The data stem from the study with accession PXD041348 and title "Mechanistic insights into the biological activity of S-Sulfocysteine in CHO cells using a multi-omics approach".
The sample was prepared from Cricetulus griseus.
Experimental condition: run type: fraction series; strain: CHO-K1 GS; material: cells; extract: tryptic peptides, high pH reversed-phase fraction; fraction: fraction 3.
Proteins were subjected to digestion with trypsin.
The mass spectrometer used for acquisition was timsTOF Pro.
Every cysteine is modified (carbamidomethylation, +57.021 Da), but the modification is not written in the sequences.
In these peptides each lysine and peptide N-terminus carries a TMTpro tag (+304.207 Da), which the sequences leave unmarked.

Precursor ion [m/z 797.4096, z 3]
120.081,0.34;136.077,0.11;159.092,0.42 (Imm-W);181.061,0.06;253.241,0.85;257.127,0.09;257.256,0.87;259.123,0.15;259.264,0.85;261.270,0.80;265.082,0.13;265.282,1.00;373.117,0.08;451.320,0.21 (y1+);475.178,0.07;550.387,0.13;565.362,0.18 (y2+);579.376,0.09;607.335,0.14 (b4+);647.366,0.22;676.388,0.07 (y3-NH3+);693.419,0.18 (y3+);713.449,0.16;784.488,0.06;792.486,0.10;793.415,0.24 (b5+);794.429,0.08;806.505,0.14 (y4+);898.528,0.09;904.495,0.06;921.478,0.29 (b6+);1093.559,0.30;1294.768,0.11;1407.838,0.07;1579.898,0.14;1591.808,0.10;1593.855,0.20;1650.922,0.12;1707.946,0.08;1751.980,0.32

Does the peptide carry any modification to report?
The answer is no.

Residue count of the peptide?
15 residues in total.

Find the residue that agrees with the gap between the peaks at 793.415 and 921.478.
gap=128.063; residue=glutamine (Q); residue mass=128.059

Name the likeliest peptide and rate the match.
- AGSSWQCETCLLQNK, probability 0.99

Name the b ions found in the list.
b4, b5 and b6.

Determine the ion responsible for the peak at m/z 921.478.
For m/z 921.478, the assignment is b6+: the first 6 residues (AGSSWQ), charge 1+.

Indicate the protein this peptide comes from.
Nuclear pore complex protein Nup153 (Nup153, A0A8C2MQX2), residues 654 to 668 (not unique: other genes encoding it, 1).